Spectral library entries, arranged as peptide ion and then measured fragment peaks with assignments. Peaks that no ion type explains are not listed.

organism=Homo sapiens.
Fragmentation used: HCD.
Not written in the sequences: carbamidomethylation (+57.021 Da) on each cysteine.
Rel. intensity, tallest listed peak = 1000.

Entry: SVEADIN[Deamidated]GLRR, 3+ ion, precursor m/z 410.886
- 102.055:35 (immonium E)
- 112.087:31 (immonium R-NH3)
- 158.092:14 (y1-NH3)
- 159.113:1000 (a2)
- 173.092:48 (int. EA-CO)
- 175.119:159 (y1)
- 183.076:40 (int. EA-H2O)
- 187.107:181 (b2)
- 201.087:19 (int. EA)
- 201.123:63 (int. VE-CO)
- 229.118:24 (int. VE)
- 242.653:15 (y4-NH3++)
- 251.166:521 (y4++)
- 298.103:62 (int. EAD-H2O)
- 300.166:39 (y5-NH3++)
- 308.680:304 (y5++)
- 316.114:50 (int. EAD)
- 356.710:18 (y6-NH3++)
- 365.222:394 (y6++)
- 422.735:51 (y7++)
- 442.239:17 (int. N[Deamidated]GLR)
- 458.253:118 (y8++)
- 484.300:24 (y4-NH3)
- 501.325:45 (y4)
- 513.769:109 (y9-H2O++)
- 522.775:234 (y9++)
- 599.326:79 (y5-NH3)
- 616.353:34 (y5)
Est. probability: 99%

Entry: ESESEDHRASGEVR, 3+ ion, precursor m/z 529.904
- 158.093:61 (y1-NH3)
- 175.119:203 (y1)
- 189.087:220 (a2)
- 199.072:251 (b2-H2O)
- 217.082:149 (b2)
- 274.188:363 (y2)
- 328.114:69 (b3-H2O)
- 387.715:153 (y7++)
- 414.865:105 (y11+++)
- 415.146:36 (b4-H2O)
- 447.730:39 (y8-NH3++)
- 456.244:1000 (y8++)
- 460.251:56 (y4)
- 486.891:38 (y13+++)
- 487.224:46 (y13+++ 13C)
- 513.757:269 (y9++)
- 523.901:259 (p-H2O+++)
- 547.284:85 (y5)
- 569.275:58 (y10-H2O++)
- 569.772:59 (y10-H2O++ 13C)
- 578.279:217 (y10++)
- 612.790:102 (y11-H2O++)
- 613.286:130 (y11-NH3++)
- 618.322:110 (y6)
- 621.795:794 (y11++)
- 677.311:164 (y12-H2O++)
- 686.316:374 (y12++)
- 720.828:38 (y13-H2O++)
- 721.324:72 (y13-NH3++)
- 729.832:308 (y13++)
- 757.396:33 (y7-NH3)
Est. probability: 99%

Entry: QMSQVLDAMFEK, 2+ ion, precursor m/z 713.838
- 120.081:267 (immonium F)
- 129.102:571 (y1-H2O)
- 130.087:250 (y1-NH3)
- 147.113:449 (y1)
- 198.086:229 (int. SQ-H2O)
- 216.098:773 (int. SQ)
- 232.112:218 (a2)
- 242.096:246 (b2-H2O)
- 243.079:154 (b2-NH3)
- 258.145:522 (y2-H2O)
- 276.155:177 (y2)
- 277.119:127 (int. FE)
- 318.113:154 (int. DAM)
- 329.129:532 (b3-H2O)
- 347.137:165 (b3)
- 423.223:547 (y3)
- 457.183:204 (b4-H2O)
- 458.174:540 (b4-NH3)
- 554.263:276 (y4)
- 557.241:491 (b5-NH3)
- 625.297:871 (y5)
- 704.833:209 (p-H2O++)
- 740.328:658 (y6)
- 853.414:1000 (y7)
- 855.408:260 (b8-H2O)
- 952.489:221 (y8)
- 986.433:232 (b9-H2O)
- 1167.567:530 (y10)
Est. probability: 99%

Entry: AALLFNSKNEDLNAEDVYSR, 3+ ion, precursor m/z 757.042
- 120.081:342 (immonium F)
- 136.076:432 (immonium Y)
- 143.082:244 (b2)
- 158.093:133 (y1-NH3)
- 175.119:555 (y1)
- 256.166:1000 (b3)
- 262.151:128 (y2)
- 369.250:141 (b4)
- 425.215:281 (y3)
- 524.284:433 (y4)
- 639.308:411 (y5)
- 768.353:515 (y6)
- 839.392:396 (y7)
- 953.431:548 (y8)
Est. probability: 99%